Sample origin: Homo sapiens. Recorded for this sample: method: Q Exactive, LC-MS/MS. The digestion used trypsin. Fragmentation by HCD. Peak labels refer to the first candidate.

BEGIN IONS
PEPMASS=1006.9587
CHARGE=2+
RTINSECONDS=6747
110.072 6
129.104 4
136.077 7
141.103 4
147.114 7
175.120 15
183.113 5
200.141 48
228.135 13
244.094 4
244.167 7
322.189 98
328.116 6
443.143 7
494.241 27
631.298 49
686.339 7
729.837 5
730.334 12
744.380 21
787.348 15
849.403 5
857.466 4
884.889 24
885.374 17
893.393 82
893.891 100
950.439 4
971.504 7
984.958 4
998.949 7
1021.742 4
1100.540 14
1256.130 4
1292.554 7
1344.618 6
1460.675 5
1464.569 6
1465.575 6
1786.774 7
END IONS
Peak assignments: y1 (175.120) | y2 (322.189) | y4 (494.241) | y5 (631.298) | y6 (744.380) | y7 (857.466) | y8 (971.504) | y9 (1100.540) | y11 (1344.618) | y12^2+ (730.334) | y13^2+ (787.348) | y15^2+ (893.393) | b2 (228.135) | y15-NH3^2+ (884.889) | a2 (200.141) | internal EN (244.094) | immonium H (110.072) | y15^2+ isotope (893.891)
Match: NLPDNDN[Deamidated]EENLIHGDFR (80%); or NLPDN[Deamidated]DNEENLIHGDFR (20%)
Same sequence; the site is what is uncertain.
Source protein: Acyl-CoA dehydrogenase family member 11 (ACAD11, Q709F0)
Observed mass: 2011.903 Da